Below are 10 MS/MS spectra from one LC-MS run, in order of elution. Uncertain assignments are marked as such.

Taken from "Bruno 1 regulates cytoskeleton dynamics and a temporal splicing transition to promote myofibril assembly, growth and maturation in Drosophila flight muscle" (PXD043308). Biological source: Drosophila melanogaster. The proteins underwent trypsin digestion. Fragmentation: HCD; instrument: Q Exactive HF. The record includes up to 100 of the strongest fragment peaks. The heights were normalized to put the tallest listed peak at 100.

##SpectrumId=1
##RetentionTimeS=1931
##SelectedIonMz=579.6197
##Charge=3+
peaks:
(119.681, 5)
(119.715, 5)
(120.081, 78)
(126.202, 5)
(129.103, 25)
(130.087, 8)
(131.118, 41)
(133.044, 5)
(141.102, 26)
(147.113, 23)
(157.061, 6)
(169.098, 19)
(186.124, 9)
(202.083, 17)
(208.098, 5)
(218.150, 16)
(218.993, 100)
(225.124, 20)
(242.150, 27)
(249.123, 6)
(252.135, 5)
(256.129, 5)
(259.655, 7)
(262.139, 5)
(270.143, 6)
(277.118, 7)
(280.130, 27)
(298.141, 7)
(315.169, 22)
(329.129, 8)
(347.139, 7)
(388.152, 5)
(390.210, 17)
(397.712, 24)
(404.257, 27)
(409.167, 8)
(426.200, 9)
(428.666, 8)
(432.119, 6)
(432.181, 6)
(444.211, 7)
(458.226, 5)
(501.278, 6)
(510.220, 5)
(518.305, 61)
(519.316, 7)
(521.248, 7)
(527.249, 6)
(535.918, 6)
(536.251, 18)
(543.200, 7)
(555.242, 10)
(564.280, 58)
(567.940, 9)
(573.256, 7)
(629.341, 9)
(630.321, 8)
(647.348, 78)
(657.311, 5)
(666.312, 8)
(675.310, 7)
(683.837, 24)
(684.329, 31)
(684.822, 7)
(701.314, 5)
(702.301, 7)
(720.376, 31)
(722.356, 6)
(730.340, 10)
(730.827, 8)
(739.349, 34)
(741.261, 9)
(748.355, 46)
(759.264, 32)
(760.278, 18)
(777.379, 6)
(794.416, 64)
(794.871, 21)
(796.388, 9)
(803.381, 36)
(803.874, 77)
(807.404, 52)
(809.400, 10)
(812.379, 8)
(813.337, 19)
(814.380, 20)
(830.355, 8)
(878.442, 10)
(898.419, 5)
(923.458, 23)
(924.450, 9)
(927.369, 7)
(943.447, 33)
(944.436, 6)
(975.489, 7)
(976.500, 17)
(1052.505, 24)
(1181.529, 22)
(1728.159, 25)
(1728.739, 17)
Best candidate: IQEK[Carbamidomethyl]EEEFENTRK (confidence 85%) or other (confidence 15%)
Theoretical neutral mass: 1735.8377 Da
Intensity explained: 49%
Residues whose order the peaks leave open: T11-R12
Assigned peaks: imm. F = 120.081 | y1-H2O = 129.103 | y1-NH3 = 130.087 | y1 = 147.113 | b2-NH3 = 225.124 | b2 = 242.150 | int(EF-CO) = 249.123 | y4++ = 259.655 | b4-NH3++ = 270.143 | int(EF) = 277.118 | y5-H2O++ = 315.169 | y6++ = 397.712 | y3 = 404.257 | int(EK[Carbamidomethyl]E-H2O) = 426.200 | int(EK[Carbamidomethyl]E) = 444.211 | y4-NH3 = 501.278 | y4 = 518.305 | int(EK[Carbamidomethyl]EE) = 573.256 | y5-H2O = 629.341 | y5-NH3 = 630.321 | y5 = 647.348 | y10-NH3++ = 675.310 | y10++ = 683.837 | y11-H2O++ = 739.349 | y11++ = 748.355 | y6-NH3 = 777.379 | y6 = 794.416 | b6-H2O = 796.388 | y12-H2O++ = 803.381 | y12-NH3++ = 803.874 | y12++ = 812.379 | y7 = 923.458 | b7 = 943.447 | y8 = 1052.505 | y9 = 1181.529

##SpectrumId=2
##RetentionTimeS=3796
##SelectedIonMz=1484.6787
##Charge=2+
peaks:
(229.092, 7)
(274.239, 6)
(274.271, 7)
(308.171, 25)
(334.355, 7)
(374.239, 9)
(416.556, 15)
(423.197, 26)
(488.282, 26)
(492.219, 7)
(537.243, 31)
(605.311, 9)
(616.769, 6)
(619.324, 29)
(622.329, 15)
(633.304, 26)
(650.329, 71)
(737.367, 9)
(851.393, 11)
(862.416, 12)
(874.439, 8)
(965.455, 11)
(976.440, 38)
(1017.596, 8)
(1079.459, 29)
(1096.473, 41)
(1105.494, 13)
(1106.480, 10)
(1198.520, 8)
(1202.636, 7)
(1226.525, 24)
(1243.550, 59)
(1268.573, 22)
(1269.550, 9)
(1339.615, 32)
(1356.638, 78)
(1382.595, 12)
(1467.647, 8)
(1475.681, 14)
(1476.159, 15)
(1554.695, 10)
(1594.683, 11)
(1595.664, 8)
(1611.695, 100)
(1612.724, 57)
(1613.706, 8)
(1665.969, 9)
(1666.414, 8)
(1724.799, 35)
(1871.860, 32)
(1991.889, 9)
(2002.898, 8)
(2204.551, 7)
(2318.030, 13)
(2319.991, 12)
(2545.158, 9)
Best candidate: GHLDNISNNMFIGATNYENNEMNNIK isolated at M+1 (confidence 99%)
Theoretical neutral mass: 2966.3287 Da
Intensity explained: 80%
Residues whose order the peaks leave open: G1-L3, A14-T15, N20-E21, N24-K26
Assigned peaks: int(NN) = 229.092 | b3 = 308.171 | y3 = 374.239 | b4 = 423.197 | y4 = 488.282 | b5 = 537.243 | y5 = 619.324 | a6 = 622.329 | b6-NH3 = 633.304 | b6 = 650.329 | b7 = 737.367 | b8 = 851.393 | y7 = 862.416 | b9 = 965.455 | y8 = 976.440 | b10-NH3 = 1079.459 | b10 = 1096.473 | y9 = 1105.494 | b11-NH3 = 1226.525 | b11 = 1243.550 | y10 = 1268.573 | b12-NH3 = 1339.615 | b12 = 1356.638 | y11 = 1382.595 | b14-NH3 = 1467.647 | p-NH3++ = 1475.681 | y13 = 1554.695 | y14-NH3 = 1594.683 | y14 = 1611.695 | y15 = 1724.799 | y16 = 1871.860 | b18 = 1991.889 | y17 = 2002.898 | y20 = 2318.030 | y22 = 2545.158

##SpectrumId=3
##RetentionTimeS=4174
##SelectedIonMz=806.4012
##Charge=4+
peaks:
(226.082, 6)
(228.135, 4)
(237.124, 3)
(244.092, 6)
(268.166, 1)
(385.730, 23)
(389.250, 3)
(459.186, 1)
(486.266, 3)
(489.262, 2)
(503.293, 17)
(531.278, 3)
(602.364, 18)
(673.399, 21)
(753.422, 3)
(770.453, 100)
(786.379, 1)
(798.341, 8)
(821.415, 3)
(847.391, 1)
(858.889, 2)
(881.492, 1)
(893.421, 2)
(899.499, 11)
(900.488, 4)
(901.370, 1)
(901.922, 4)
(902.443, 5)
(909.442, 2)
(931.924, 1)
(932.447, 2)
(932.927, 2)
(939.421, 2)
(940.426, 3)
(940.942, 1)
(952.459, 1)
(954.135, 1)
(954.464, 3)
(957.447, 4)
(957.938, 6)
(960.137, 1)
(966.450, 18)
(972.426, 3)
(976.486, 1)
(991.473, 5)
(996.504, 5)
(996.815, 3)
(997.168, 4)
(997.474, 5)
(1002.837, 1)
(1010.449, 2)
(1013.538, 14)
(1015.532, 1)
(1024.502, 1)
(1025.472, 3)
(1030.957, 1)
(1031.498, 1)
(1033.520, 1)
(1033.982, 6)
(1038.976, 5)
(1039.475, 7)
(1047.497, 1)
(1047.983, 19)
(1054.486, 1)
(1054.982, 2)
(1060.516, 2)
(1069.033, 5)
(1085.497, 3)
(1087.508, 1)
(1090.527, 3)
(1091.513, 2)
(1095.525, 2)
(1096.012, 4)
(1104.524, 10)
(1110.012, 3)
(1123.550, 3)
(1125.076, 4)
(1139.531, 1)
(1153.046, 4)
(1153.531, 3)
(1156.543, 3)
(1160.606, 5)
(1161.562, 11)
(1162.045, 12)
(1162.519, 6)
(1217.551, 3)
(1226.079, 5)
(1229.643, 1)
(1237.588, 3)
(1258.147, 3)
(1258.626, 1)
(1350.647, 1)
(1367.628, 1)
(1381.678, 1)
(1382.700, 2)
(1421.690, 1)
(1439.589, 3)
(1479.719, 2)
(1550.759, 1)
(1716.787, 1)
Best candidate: NTQDFTGHALALFRDDEYLNEPAVNTIR isolated at M+2 (confidence 99%)
Theoretical neutral mass: 3219.5585 Da
Intensity explained: 70%
Residues whose order the peaks leave open: N1-D4, F5-H8, F13-D16, T26-R28
Assigned peaks: int(LN) = 228.135 | int(QD) = 244.092 | int(PAV) = 268.166 | y7++ = 385.730 | y3 = 389.250 | b4 = 459.186 | y4-NH3 = 486.266 | y4 = 503.293 | y5 = 602.364 | y6 = 673.399 | y7-NH3 = 753.422 | y7 = 770.453 | y8-H2O = 881.492 | b16-NH3++ = 893.421 | y8 = 899.499 | b8 = 901.370 | b16++ = 901.922 | b17-H2O++ = 957.447 | b17-NH3++ = 957.938 | b17++ = 966.450 | b9 = 972.426 | y16++ = 976.486 | y9-NH3 = 996.504 | y9 = 1013.538 | y17-NH3++ = 1024.502 | b18-H2O++ = 1038.976 | b18-NH3++ = 1039.475 | b18++ = 1047.983 | b10 = 1085.497 | b19-H2O++ = 1095.525 | b19-NH3++ = 1096.012 | b19++ = 1104.524 | y19++ = 1125.076 | b11-NH3 = 1139.531 | b20-NH3++ = 1153.046 | b11 = 1156.543 | y20++ = 1160.606 | b20++ = 1161.562 | b21-NH3++ = 1217.551 | b21++ = 1226.079 | b24-H2O++ = 1350.647 | y24++ = 1381.678

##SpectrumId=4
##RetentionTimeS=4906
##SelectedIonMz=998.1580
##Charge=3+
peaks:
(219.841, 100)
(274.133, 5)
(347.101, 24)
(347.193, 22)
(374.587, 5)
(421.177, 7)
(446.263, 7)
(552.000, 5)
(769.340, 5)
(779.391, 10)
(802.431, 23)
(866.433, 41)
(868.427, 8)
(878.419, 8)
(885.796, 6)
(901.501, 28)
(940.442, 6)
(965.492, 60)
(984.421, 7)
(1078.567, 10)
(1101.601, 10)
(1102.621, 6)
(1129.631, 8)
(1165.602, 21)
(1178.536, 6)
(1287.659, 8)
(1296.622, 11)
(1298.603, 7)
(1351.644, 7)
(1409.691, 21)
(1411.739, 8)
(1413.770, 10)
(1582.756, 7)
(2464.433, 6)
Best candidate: ISSC[Carbamidomethyl]IQELDHLLC[Carbamidomethyl]ADASIVSSM[Oxidation]VVAEK isolated at M+1 (confidence 90%)
Theoretical neutral mass: 2990.4399 Da
Intensity explained: 57%
Residues whose order the peaks leave open: I1-L11, C13-D15, S21-V23, A25-K27
Assigned peaks: int(C[Carbamidomethyl]AD) = 347.101 | y3 = 347.193 | int(VSSM[Oxidation]) = 421.177 | y4 = 446.263 | y7 = 779.391 | y8-CH4SO = 802.431 | y8 = 866.433 | b15++ = 878.419 | y9-CH4SO = 901.501 | y9 = 965.492 | y10 = 1078.567 | y11 = 1165.602 | b11 = 1296.622 | b12 = 1409.691 | y15 = 1582.756

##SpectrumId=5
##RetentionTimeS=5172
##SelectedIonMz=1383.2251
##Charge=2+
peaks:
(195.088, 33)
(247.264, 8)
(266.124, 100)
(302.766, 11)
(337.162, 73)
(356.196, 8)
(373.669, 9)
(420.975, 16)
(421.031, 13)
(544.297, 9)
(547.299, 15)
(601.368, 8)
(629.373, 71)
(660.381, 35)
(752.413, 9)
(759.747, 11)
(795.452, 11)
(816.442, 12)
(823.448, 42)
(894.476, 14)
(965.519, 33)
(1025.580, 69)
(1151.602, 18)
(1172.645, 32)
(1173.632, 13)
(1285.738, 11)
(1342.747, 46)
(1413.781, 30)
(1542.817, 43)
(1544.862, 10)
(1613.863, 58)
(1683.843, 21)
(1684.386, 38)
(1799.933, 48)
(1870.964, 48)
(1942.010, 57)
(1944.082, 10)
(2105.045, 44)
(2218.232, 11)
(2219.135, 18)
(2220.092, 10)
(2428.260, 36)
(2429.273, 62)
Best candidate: GHAAPILYAAWAEAGLFPIADLNNLR isolated at M+1 (confidence 90%)
Theoretical neutral mass: 2763.4497 Da
Intensity explained: 81%
Residues whose order the peaks leave open: G1-H2, P5-I6, P18-D21, L22-R26
Assigned peaks: b2 = 195.088 | b3 = 266.124 | b4 = 337.162 | b6 = 547.299 | y5 = 629.373 | b7 = 660.381 | a8 = 795.452 | b8 = 823.448 | b9 = 894.476 | b10 = 965.519 | y9 = 1025.580 | b11 = 1151.602 | y10 = 1172.645 | y11 = 1285.738 | y12 = 1342.747 | y13 = 1413.781 | y14 = 1542.817 | y15 = 1613.863 | y16 = 1799.933 | y17 = 1870.964 | y18 = 1942.010 | y19 = 2105.045 | y22 = 2428.260 | y22 iso1 = 2429.273

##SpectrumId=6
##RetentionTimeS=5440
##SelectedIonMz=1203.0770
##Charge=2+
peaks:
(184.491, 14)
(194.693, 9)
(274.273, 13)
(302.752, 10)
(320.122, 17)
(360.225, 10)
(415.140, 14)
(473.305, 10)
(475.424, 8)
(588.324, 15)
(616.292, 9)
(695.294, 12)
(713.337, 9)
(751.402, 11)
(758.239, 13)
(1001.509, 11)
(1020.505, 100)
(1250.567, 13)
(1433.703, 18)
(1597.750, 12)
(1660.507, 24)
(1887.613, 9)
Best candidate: DGFFDILYALNDPGDYDINVK isolated at M+1 (confidence 85%) or DGFFDILYALN[Deamidated]DPGDYDINVK (confidence 5%)
A deamidated peptide is hard to tell from a heavier isotope of the unmodified one.
Theoretical neutral mass: 2403.1271 Da
Intensity explained: 56%
Residues whose order the peaks leave open: D1-F3, F4-I6, L7-Y8, A9-D12, P13-D15, N19-K21
Assigned peaks (first sequence): b3 = 320.122 | y3 = 360.225 | y4 = 473.305 | y5 = 588.324 | y11-H2O++ = 616.292 | b6 = 695.294 | y6 = 751.402 | y9 = 1020.505 | y13 = 1433.703

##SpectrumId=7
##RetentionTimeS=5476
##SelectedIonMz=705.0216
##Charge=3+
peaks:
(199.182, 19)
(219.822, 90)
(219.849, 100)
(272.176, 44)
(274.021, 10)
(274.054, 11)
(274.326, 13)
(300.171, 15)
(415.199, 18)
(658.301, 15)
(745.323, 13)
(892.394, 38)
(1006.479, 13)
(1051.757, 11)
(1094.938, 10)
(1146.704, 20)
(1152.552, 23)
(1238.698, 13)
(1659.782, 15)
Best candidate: LWDAVGGFLFLFSHMQDK isolated at M+2 (confidence 90%)
Theoretical neutral mass: 2110.0346 Da
Intensity explained: 34%
Residues whose order the peaks leave open: L1-W2, A4-L9, F10-L11, H14-K18
Assigned peaks: a2 = 272.176 | b2 = 300.171 | b3 = 415.199 | y5 = 658.301 | y6 = 745.323 | y7 = 892.394 | y9 = 1152.552

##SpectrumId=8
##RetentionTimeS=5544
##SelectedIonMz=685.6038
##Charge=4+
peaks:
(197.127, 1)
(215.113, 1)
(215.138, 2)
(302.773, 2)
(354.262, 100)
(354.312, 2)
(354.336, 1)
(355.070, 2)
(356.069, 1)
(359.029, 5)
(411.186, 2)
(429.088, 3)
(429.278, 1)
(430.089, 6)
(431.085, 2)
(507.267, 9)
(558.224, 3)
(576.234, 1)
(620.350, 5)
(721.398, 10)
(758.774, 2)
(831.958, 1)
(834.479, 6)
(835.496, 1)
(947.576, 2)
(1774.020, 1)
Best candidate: ELDAM[Oxidation]LGEASGPINFTQLLTLFANR isolated at M+2 (confidence 85%) or other (confidence 15%)
Theoretical neutral mass: 2736.3793 Da
Intensity explained: 23%
Residues whose order the peaks leave open: E1-M5, L6-Q17, F22-R25
Assigned peaks: a2 = 215.138 | b4-H2O = 411.186 | y4 = 507.267 | b5-H2O = 558.224 | b5 = 576.234 | y5 = 620.350 | y6 = 721.398 | y7 = 834.479 | y8 = 947.576

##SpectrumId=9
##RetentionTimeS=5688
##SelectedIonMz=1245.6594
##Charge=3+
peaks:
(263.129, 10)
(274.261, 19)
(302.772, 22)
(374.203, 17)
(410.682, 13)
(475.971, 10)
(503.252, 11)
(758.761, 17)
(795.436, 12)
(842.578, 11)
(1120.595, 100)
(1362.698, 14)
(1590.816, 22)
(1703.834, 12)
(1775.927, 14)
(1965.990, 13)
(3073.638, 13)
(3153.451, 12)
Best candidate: AGNLFQQLILQSGTALNPYLIDNQPLDTLSTFAR isolated at M+2 (confidence 45%) or AGNLFQQLILQSGTALN[Deamidated]PYLIDNQPLDTLSTFAR isolated at M+1 (confidence 5%) or other (confidence 50%)
A deamidated peptide is hard to tell from a heavier isotope of the unmodified one.
Assigned peaks (first sequence): y7 = 795.436 | y10 = 1120.595 | y12 = 1362.698 | y14 = 1590.816

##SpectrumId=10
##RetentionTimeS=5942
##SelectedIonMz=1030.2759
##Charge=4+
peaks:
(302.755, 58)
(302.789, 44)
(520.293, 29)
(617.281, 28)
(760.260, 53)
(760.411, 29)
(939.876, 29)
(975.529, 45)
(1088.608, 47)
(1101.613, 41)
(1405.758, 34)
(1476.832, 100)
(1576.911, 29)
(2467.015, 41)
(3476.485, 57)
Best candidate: VLSEMLDC[Carbamidomethyl]KPFFFGDEPTTLDVVAFAVLSQLHYLSK isolated at M+1 (confidence 60%) or other (confidence 40%)
Assigned peaks: int(KPFF) = 520.293 | y8 = 975.529 | y9 = 1088.608 | y20++ = 1101.613 | y13 = 1476.832